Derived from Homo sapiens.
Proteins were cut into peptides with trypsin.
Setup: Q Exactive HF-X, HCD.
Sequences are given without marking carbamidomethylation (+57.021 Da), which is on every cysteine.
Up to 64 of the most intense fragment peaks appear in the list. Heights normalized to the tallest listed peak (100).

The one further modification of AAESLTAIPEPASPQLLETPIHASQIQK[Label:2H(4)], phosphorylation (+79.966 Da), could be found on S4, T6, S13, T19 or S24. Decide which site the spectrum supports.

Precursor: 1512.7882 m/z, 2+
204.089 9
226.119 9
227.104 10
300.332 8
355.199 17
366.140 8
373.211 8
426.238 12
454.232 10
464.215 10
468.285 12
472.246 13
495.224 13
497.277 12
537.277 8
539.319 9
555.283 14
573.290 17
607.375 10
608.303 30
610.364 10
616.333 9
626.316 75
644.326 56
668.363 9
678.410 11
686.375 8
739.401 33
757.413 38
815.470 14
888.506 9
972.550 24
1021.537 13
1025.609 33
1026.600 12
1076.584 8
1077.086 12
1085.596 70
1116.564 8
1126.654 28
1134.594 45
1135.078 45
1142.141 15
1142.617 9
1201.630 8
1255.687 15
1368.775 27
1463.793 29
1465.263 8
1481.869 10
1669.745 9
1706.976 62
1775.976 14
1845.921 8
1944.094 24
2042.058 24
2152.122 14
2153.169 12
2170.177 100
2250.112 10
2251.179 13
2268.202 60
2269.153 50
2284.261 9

Site assignment: S13 (AAESLTAIPEPAS[Phospho]PQLLETPIHASQIQK[Label:2H(4)]). Ion(s) y10 at 1126.654, y12 at 1368.775 and y15 at 1706.976: match for S13, no match for T19. Looking at b7 at 644.326, b8 at 757.413 and y20²⁺ at 1134.594, the match is with S13, not with T6. The evidence from b7 at 644.326, b8 at 757.413 and y20²⁺ at 1134.594 fits S13 and not S4.

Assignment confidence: 99%
Matched peaks:
m/z 2170.177: y20-H3PO4
m/z 626.316: b7-H2O
m/z 1085.596: y20-H3PO4²⁺
m/z 1706.976: y15
m/z 644.326: b7
m/z 1134.594: y20²⁺
m/z 757.413: b8
m/z 1025.609: y9
m/z 739.401: b8-H2O
m/z 1463.793: p-H3PO4²⁺
m/z 1126.654: y10
m/z 1368.775: y12
m/z 972.550: y18-H3PO4²⁺
m/z 2042.058: y18
m/z 1944.094: y18-H3PO4
m/z 573.290: b6
m/z 1255.687: y11
m/z 1142.141: y21-H3PO4²⁺
m/z 815.470: y7
m/z 555.283: b6-H2O
m/z 1021.537: y18²⁺
m/z 472.246: b5
m/z 678.410: y6
m/z 454.232: b5-H2O
m/z 227.104: PE internal
m/z 1481.869: y13
m/z 607.375: y5
m/z 888.506: y16-H3PO4²⁺
m/z 226.119: PQ internal
m/z 616.333: a7
m/z 373.211: SLTA internal